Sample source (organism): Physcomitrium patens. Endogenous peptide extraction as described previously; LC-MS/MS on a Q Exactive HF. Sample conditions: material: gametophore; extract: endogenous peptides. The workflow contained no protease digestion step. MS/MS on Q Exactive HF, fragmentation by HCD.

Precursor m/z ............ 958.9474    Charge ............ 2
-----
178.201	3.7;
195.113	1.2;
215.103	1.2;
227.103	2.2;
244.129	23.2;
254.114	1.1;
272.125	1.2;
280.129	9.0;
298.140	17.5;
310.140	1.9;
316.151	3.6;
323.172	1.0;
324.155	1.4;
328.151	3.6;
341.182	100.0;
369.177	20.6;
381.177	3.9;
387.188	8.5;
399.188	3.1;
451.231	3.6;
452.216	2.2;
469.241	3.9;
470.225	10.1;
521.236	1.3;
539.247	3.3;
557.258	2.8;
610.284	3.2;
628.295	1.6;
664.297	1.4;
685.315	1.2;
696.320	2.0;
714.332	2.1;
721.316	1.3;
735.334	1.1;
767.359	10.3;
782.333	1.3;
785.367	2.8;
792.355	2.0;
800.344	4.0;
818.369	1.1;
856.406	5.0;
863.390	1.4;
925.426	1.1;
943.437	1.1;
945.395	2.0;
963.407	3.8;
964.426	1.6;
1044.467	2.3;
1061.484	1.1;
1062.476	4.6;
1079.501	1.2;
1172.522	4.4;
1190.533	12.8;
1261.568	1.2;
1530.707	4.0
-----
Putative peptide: [+42.0106]-ATTAPETAASAGDYVQPPQ
Estimated confidence: 99%
Next best: none in contention
Modifications: acetylation on the N-terminus; Chemical formula: C82H125N21O32; Precursor error: +0.2 ppm; Intensity explained: 77%; Bonds covered: 10 of 18; From protein: Uncharacterized protein (LOC112278541, A0A2K1IA93); Location: 2-20; Species: Physcomitrium patens; Stretches of unproven order: A1-T2, P5-T7, A11-V15, P18-Q19
Fragment annotation:
244.129  y2
341.182  y3
469.241  y4
1061.484  y10
1530.707  y15
215.103  b2
316.151  b3
387.188  b4
714.332  b7
785.367  b8
856.406  b9
943.437  b10
227.103  y2-NH3
323.172  y3-H2O
324.155  y3-NH3
451.231  y4-H2O
452.216  y4-NH3
1044.467  y10-NH3
298.140  b3-H2O
369.177  b4-H2O
696.320  b7-H2O
767.359  b8-H2O
925.426  b10-H2O
195.113  internal-PP
310.140  internal-PET-H2O
328.151  internal-PET
399.188  internal-TAPE
470.225  internal-PETAA
557.258  internal-PETAAS